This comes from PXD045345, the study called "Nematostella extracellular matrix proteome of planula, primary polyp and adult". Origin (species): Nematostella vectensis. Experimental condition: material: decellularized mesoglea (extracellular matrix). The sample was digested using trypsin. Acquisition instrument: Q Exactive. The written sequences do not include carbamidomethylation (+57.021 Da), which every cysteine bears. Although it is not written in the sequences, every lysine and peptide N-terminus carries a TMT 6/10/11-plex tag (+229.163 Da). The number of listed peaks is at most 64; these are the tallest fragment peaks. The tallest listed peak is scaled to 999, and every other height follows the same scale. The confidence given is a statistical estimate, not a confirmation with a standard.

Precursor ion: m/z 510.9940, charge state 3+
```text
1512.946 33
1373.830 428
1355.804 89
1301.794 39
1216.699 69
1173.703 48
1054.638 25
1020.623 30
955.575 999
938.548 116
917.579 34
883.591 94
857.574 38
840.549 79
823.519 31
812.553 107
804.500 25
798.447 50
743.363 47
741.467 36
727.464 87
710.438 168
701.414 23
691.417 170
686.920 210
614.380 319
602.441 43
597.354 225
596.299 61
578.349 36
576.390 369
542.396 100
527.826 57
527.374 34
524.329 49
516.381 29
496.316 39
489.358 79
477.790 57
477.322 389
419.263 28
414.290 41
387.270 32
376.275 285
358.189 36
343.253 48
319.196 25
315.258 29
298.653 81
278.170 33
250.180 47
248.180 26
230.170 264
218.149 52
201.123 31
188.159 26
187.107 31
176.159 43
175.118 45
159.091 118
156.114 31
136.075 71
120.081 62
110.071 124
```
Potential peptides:
#1 IRDLLDVTK (confidence 0.99)
Modifications: only the fixed ones
Monoisotopic mass: 1529.9547 Da
Precursor mass error: +3.6 ppm
Intensity explained: 60%
Bond coverage: 8 of 8
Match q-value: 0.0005
Protein match: Kinesin-like protein (NEMVEDRAFT_v1g227907, A7RG40)
Protein positions: 146-154
Neutral mass: 1529.960 Da
Order taken from the database: none
Assigned peaks:
```text
1512.946 33 [?]
1373.830 428 [?]
1355.804 89 [?]
1301.794 39 [?]
1216.699 69 [?]
1173.703 48 [?]
1054.638 25 [b7]
1020.623 30 [?]
955.575 999 [b6]
938.548 116 [b6-NH3]
917.579 34 [y6]
883.591 94 [?]
857.574 38 [?]
840.549 79 [b5]
823.519 31 [b5-NH3]
812.553 107 [a5]
804.500 25 [y5]
798.447 50 [?]
743.363 47 [?]
741.467 36 [?]
727.464 87 [b4]
710.438 168 [b4-NH3]
701.414 23 [?]
691.417 170 [y4]
686.920 210 [?]
614.380 319 [b3]
602.441 43 [?]
597.354 225 [b3-NH3]
596.299 61 [?]
578.349 36 [b8 2+]
576.390 369 [y3]
542.396 100 [?]
527.826 57 [b7 2+]
527.374 34 [?]
524.329 49 [?]
516.381 29 [?]
496.316 39 [?]
489.358 79 [?]
477.790 57 [?]
477.322 389 [y2]
419.263 28 [?]
414.290 41 [?]
387.270 32 [?]
376.275 285 [y1]
358.189 36 [?]
343.253 48 [b1]
319.196 25 [?]
315.258 29 [a1]
298.653 81 [?]
278.170 33 [?]
250.180 47 [b2 2+]
248.180 26 [?]
230.170 264 [cleaved tag]
218.149 52 [?]
201.123 31 [int VT]
188.159 26 [?]
187.107 31 [?]
176.159 43 [?]
175.118 45 [?]
159.091 118 [?]
156.114 31 [?]
136.075 71 [?]
120.081 62 [?]
110.071 124 [?]
```